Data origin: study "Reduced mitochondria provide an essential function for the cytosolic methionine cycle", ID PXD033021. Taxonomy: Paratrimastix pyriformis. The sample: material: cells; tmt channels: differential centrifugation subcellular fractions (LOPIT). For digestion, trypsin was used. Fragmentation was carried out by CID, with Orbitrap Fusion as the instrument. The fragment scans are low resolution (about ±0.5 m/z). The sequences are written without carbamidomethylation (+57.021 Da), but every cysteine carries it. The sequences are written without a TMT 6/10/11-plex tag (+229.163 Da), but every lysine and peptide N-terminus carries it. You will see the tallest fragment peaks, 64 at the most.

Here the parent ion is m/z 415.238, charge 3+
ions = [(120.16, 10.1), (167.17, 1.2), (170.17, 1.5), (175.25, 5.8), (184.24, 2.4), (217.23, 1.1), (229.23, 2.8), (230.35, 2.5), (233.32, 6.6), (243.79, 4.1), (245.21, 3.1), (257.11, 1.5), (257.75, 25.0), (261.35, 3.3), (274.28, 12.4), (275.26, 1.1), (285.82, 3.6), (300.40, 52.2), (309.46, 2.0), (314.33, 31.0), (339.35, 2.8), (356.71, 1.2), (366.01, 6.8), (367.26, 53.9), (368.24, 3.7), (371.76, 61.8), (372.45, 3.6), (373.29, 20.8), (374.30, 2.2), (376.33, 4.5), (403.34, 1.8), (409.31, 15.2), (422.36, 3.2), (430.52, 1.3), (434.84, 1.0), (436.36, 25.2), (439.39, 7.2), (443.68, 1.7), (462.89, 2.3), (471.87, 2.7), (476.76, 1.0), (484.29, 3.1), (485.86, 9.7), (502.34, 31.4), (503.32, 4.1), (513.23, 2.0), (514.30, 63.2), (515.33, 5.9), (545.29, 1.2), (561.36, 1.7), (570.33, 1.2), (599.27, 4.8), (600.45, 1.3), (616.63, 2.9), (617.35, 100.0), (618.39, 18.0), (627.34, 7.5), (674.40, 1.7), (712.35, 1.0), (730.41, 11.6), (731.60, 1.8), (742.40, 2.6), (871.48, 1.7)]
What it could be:
1) HFLDQ(deam)VVR 99%
PTMs: deamidation on Q5 | Formula: C54[13C]4H91N14[15N]O15 | Explained intensity: 87% | Cleavages seen: 7 of 7 | Protein match: Histone H4 (PAPYR_1215, A0ABQ8UHJ3) | Residues: 61-68 | Organism: Paratrimastix pyriformis | Observed mass: 1242.692 Da | Residues whose order the peaks leave open: none
Explained peaks:
| m/z | ion |
|---|---|
| 120.16 | imm(F) |
| 175.25 | y1 |
| 184.24 | b1++ |
| 257.75 | b2++ |
| 274.28 | y2 |
| 300.40 | y5-H2O++ |
| 314.33 | b3++ |
| 339.35 | a1 |
| 367.26 | b1 |
| 368.24 | b1 iso1 |
| 371.76 | b4++ |
| 373.29 | y3 |
| 374.30 | y3 iso1 |
| 409.31 | prec-H2O+++ |
| 436.36 | b5++ |
| 439.39 | y7++ |
| 485.86 | b6++ |
| 502.34 | y4 |
| 503.32 | y4 iso1 |
| 514.30 | b2 |
| 515.33 | b2 iso1 |
| 617.35 | y5 |
| 618.39 | y5 iso1 |
| 627.34 | b3 |
| 730.41 | y6 |
| 731.60 | y6 iso1 |
| 742.40 | b4 |
| 871.48 | b5 |